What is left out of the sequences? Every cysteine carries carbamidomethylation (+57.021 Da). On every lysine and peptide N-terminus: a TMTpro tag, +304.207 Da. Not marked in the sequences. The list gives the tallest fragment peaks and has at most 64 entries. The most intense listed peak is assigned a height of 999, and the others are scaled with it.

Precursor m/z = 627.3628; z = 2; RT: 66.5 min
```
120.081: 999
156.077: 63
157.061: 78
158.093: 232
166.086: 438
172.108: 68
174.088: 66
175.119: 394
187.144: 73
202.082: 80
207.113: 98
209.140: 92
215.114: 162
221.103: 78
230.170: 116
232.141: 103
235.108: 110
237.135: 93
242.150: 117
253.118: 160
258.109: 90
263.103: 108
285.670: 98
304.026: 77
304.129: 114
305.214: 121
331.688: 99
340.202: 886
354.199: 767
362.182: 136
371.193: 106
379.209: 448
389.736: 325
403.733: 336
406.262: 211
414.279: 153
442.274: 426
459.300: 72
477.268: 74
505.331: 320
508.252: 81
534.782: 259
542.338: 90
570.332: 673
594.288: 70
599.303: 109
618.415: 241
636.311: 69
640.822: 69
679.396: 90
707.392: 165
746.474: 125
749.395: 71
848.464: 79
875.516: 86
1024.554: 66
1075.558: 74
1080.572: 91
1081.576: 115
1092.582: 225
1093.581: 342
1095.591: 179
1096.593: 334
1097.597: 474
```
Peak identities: 175.12 -> y1 +R | 232.14 -> y2 +G | 379.21 -> y3 +F | 508.25 -> y4 +E | 636.31 -> y5 +Q | 749.40 -> y6 +L | 848.46 -> y7 +V | 406.26 -> b1 +T | 505.33 -> b2 +V | 618.42 -> b3 +L | 746.47 -> b4 +Q | 875.52 -> b5 +E | 158.09 -> y1-NH3 | 215.11 -> y2-NH3 | 362.18 -> y3-NH3 | 371.19 -> internal LQE | 120.08 -> Imm-F | 305.21 -> intact tag
Interpretation: TVLQEFGR, 99%
Modified residues: only the fixed ones
Chemical formula: C50[13C]7H93N13[15N]2O16
Share of listed intensity explained: 31%
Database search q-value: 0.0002
Residues the ladder does not order: none

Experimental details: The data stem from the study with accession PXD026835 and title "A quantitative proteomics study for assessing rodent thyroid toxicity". Source species: Rattus norvegicus. Experimental condition: strain: Wistar (RjHan:WI), male; material: liver; fraction: 1. Digested with trypsin. The spectra come from Q Exactive HF, and fragmentation was by HCD.